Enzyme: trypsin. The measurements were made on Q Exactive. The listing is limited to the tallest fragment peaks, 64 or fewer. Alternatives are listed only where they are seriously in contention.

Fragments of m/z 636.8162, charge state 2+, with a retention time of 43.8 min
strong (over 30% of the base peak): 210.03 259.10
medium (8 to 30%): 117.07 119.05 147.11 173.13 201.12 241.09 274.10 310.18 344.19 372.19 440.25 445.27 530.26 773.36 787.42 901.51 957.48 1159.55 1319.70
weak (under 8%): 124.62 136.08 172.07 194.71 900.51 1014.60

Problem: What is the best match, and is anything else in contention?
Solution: ISDALGWGYYK, probability 99%

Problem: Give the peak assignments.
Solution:
y1	147.11
y2	310.18
y4	530.26
y6	773.36
y8	957.48
y10	1159.55
b2	201.12
a2	173.13
internal SDA	274.10
Y immonium	136.08

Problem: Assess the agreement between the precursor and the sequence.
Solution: We calculate m/z 636.8166, so the error is -0.6 ppm.

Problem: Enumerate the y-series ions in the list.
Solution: y1, y2, y4, y6, y8 and y10.

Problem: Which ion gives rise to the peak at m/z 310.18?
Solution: Assignment for m/z 310.18: y2, i.e. the last 2 residues (YK), charge 1+.